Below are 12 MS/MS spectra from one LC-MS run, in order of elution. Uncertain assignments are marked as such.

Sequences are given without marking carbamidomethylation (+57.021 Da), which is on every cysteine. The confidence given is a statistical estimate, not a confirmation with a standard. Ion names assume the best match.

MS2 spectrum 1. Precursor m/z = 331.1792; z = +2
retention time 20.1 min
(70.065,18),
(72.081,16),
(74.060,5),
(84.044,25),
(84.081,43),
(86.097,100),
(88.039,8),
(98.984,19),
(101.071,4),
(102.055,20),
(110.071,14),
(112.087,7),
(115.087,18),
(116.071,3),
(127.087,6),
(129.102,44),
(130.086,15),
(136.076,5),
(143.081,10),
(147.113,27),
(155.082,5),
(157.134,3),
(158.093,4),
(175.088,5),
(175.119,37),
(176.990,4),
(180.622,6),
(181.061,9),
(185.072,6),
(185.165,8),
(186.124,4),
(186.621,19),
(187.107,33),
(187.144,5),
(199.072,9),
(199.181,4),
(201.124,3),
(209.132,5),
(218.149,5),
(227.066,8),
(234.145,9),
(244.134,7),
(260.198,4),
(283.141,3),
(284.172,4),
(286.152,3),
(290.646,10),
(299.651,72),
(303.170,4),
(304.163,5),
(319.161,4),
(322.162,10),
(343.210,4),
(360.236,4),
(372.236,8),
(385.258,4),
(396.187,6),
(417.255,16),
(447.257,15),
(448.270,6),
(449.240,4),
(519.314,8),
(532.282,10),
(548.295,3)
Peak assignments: none made
Shortlist: unidentified

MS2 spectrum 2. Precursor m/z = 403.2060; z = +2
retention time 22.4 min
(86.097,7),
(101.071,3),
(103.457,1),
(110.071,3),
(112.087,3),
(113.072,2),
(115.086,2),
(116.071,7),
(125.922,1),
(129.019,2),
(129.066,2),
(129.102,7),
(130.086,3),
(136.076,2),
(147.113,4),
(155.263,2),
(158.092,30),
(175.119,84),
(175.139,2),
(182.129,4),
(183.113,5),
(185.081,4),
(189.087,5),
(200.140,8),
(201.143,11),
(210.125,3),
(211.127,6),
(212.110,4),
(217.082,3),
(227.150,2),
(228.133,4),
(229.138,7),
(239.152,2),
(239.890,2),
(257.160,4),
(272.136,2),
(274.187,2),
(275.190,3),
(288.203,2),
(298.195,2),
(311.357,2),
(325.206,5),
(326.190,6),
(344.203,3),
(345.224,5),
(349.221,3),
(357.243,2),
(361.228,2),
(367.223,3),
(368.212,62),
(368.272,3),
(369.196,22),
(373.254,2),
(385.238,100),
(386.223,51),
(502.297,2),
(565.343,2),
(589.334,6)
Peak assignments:
175.12 → y1
274.19 → y2
373.25 → y3
502.30 → y4
589.33 → y5
217.08 → b2
158.09 → y1-NH3
257.16 → y2-NH3
189.09 → a2
112.09 → imm(R-NH3)
Shortlist:
  SESEVVR (75%)

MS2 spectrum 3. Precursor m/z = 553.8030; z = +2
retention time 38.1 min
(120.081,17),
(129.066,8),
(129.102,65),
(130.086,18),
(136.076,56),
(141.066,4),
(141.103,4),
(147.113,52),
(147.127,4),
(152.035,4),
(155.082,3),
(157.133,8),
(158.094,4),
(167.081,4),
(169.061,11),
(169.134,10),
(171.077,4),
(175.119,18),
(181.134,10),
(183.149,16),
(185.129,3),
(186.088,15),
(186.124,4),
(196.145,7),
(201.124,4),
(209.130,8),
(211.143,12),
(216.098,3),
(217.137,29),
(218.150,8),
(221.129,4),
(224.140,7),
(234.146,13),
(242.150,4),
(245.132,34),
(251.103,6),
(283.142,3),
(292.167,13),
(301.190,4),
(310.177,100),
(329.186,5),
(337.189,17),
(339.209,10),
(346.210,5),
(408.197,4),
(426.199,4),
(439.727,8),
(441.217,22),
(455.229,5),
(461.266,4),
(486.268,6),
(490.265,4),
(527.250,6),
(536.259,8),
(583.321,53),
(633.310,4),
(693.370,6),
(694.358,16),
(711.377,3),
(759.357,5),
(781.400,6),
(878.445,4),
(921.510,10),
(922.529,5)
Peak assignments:
147.11 → y1
486.27 → y5
583.32 → y6
292.17 → y6++
711.38 → y7
921.51 → y9
461.27 → y9++
186.09 → b2
283.14 → b3
129.10 → y1-H2O
130.09 → y1-NH3
694.36 → y7-NH3
169.06 → b2-NH3
158.09 → a2
Shortlist:
  GQPLQPPGGQK (85%)
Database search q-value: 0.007 | Organism: Bombyx mori

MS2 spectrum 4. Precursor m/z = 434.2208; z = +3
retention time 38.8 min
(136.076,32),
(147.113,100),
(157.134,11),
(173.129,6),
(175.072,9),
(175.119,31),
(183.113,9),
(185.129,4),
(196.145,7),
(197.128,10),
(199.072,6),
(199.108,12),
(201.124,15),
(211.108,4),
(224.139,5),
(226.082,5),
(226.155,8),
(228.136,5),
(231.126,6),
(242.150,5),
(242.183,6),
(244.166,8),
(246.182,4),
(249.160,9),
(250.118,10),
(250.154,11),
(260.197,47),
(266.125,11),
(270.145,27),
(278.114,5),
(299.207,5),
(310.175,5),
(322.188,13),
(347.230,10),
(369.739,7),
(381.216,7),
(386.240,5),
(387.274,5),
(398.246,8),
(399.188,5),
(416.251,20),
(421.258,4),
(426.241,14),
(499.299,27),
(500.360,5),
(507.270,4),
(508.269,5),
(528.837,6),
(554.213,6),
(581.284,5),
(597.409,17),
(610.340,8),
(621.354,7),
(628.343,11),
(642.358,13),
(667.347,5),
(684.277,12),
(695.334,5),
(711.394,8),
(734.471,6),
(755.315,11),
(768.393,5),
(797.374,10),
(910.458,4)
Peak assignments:
147.11 → y1
244.17 → y2
797.37 → y6
399.19 → y6++
910.46 → y7
228.14 → b2
226.16 → y2-H2O
211.11 → b2-NH3
554.21 → internal CQHQ
136.08 → imm(Y)
Shortlist:
  LNYICQHQPK (70%)
Probable second peptide in the scan: ENPPKHPLVIR [z=3] - y1 175.12, y3 387.27, y4 500.36, y5 597.41, y6 734.47

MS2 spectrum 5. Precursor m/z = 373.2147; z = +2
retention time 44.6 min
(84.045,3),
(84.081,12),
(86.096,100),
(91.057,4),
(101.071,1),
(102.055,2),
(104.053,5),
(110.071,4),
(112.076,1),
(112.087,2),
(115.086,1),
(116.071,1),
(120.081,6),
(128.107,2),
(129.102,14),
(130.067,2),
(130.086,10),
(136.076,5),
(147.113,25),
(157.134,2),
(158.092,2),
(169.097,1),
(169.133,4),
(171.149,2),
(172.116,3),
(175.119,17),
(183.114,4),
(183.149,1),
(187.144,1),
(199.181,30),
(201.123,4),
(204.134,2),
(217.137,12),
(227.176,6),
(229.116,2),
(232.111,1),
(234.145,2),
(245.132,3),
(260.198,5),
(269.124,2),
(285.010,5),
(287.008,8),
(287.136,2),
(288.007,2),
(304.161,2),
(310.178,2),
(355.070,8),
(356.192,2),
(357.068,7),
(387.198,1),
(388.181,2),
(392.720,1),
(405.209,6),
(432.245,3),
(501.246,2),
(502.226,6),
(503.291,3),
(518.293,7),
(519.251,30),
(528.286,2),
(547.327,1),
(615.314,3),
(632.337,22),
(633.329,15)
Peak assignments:
147.11 → y1
204.13 → y2
632.34 → y6
201.12 → b2
129.10 → y1-H2O
130.09 → y1-NH3
528.29 → y5-NH3
615.31 → y6-NH3
183.11 → b2-H2O
84.08 → imm(K-NH3)
86.10 → imm(L/I)
Shortlist:
  ISNINGK (55%)

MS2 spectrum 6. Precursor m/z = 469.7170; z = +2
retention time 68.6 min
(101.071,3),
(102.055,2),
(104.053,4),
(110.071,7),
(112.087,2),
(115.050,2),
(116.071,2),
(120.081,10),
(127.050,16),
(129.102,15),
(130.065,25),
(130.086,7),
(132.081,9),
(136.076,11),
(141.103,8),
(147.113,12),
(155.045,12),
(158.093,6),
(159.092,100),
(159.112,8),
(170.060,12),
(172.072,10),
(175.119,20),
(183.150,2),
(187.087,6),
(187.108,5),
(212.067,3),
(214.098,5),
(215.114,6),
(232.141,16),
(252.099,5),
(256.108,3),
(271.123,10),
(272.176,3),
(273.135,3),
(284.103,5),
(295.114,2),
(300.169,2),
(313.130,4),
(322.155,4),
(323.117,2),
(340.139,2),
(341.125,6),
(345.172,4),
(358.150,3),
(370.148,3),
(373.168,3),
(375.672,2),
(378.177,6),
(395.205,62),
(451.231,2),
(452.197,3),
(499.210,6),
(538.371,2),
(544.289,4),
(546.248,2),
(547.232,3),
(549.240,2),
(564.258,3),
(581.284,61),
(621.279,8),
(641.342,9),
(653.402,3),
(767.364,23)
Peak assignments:
175.12 → y1
232.14 → y2
395.21 → y3
581.28 → y4
767.36 → y5
172.07 → b2
358.15 → b3
158.09 → y1-NH3
215.11 → y2-NH3
378.18 → y3-NH3
564.26 → y4-NH3
375.67 → y5-NH3++
155.05 → b2-NH3
340.14 → b3-H2O
341.13 → b3-NH3
345.17 → internal WW-CO
373.17 → internal WW
112.09 → imm(R-NH3)
136.08 → imm(Y)
159.09 → imm(W)
Shortlist:
  GNWWYGR (90%)
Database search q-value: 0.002 | Organism: Bombyx mori

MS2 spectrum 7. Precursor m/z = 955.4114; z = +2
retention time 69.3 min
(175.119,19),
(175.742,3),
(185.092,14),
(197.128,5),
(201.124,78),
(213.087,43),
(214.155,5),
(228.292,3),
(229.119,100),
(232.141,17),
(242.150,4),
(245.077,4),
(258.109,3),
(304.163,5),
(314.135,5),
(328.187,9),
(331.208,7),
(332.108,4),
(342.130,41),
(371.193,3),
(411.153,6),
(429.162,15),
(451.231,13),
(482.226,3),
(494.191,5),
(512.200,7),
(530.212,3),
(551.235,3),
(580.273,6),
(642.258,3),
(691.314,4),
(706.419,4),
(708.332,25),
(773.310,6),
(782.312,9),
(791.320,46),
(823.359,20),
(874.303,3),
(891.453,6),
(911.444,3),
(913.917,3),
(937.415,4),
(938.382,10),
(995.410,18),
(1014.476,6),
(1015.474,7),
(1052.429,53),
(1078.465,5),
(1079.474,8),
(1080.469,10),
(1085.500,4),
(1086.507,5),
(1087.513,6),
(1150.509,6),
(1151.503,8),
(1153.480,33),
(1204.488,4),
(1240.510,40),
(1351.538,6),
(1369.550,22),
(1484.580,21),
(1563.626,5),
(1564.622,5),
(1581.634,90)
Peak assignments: none made
Shortlist: no confident match

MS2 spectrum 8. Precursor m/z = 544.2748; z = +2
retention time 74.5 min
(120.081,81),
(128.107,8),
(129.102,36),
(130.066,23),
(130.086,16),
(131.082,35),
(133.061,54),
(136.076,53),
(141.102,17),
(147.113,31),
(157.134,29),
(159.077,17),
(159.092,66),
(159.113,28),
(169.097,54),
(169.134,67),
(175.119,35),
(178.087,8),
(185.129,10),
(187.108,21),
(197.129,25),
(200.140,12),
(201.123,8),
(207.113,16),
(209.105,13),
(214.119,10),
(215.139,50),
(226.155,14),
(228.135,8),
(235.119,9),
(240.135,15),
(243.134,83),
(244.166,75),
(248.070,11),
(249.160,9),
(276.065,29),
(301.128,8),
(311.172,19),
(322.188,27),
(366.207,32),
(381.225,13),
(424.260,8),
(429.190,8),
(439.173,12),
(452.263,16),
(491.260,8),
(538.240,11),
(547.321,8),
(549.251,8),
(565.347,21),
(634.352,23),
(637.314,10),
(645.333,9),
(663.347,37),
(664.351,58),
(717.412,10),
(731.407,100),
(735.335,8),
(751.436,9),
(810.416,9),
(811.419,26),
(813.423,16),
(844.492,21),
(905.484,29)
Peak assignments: none made
Shortlist: unassigned

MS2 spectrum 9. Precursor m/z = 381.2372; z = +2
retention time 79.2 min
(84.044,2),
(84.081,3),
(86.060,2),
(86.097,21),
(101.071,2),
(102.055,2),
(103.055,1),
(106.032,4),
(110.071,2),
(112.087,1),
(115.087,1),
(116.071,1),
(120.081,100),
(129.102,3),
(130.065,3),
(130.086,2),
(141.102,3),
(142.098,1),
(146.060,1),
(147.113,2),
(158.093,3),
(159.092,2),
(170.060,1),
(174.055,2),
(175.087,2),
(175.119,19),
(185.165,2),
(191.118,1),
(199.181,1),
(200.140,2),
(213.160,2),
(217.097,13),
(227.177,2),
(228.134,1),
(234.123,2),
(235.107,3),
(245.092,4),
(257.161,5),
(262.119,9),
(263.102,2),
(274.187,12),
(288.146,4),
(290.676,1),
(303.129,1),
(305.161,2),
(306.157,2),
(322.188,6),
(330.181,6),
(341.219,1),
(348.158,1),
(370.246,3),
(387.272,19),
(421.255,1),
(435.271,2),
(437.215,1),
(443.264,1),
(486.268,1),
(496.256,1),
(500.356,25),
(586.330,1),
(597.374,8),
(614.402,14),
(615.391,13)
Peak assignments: none made
Shortlist: no reliable match

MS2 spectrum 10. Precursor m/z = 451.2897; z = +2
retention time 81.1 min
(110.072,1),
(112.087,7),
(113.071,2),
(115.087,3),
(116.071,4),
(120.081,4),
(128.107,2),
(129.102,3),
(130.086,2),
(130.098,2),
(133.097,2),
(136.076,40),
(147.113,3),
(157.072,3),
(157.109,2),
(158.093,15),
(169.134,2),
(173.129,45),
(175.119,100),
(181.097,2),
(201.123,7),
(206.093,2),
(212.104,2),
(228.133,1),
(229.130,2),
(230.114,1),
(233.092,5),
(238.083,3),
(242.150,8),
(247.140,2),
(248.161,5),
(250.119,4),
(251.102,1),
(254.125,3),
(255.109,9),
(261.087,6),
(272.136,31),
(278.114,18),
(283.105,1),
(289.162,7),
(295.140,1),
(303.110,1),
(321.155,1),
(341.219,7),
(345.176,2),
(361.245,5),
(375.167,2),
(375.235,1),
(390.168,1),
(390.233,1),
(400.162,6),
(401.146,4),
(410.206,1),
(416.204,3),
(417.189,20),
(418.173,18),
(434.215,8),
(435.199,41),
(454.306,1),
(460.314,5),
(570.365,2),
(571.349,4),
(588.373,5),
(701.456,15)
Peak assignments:
147.11 → y1
248.16 → y2
361.25 → y3
460.31 → y4
588.37 → y5
701.46 → y6
201.12 → b2
129.10 → y1-H2O
130.09 → y1-NH3
570.37 → y5-H2O
571.35 → y5-NH3
173.13 → a2
Shortlist:
  SIIQVLTK (95%)
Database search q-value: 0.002 | Organism: Bombyx mori

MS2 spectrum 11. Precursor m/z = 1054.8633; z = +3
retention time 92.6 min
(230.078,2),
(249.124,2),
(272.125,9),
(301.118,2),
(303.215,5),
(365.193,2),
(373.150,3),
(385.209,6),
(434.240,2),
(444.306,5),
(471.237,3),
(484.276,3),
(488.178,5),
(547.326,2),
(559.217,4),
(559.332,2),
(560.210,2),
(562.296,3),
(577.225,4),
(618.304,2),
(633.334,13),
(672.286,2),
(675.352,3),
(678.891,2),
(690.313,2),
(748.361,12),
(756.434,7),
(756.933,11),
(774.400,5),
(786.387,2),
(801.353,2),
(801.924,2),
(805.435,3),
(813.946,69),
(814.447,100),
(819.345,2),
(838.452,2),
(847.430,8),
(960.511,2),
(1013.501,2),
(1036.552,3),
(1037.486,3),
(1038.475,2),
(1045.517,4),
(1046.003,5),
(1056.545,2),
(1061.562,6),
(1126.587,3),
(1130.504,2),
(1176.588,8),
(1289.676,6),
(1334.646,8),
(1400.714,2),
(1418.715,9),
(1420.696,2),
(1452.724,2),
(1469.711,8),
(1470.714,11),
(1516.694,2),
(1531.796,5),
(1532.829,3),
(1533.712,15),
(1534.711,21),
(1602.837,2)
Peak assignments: none made
Shortlist: none found

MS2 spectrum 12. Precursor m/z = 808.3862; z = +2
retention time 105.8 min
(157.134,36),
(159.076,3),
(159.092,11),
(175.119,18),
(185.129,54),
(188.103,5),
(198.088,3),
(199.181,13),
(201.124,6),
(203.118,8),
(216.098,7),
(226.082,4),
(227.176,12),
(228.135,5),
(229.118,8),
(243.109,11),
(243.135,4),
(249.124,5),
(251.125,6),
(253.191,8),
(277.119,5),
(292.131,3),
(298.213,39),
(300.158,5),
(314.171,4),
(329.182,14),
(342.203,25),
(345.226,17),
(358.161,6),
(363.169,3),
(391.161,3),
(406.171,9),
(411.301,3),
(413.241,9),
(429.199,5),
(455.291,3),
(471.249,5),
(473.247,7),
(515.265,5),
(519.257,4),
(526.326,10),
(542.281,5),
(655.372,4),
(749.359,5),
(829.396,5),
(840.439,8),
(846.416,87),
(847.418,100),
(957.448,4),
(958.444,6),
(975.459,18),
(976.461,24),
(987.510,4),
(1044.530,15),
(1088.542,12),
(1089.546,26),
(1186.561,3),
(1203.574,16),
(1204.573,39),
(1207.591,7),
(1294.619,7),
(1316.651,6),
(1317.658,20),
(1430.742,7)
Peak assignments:
175.12 → y1
840.44 → y7
987.51 → y8
1044.53 → y9
1207.59 → y10
1294.62 → y11
159.08 → b2
391.16 → b4-H2O
Shortlist:
  TGYSYGFGFVNFTR (90%)
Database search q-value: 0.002
Probable second peptide in the scan: AILLDLEPGTMDAVR [z=2] - b2 185.13, b3 298.21, y3 345.23, b5 526.33, y7 749.36, y8 846.42, y9 975.46, y10 1088.54, y11 1203.57, y12 1316.65

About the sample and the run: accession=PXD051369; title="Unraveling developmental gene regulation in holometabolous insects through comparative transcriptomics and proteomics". The sample was prepared from Bombyx mori. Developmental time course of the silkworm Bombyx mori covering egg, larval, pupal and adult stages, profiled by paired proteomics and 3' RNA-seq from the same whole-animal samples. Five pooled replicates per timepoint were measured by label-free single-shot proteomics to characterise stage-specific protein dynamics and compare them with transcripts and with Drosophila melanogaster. Sample conditions: material: whole animal; time: egg, freshly laid (white); stage: egg. The digestion used trypsin. Spectra were acquired by HCD fragmentation; the instrument was Orbitrap Exploris 480.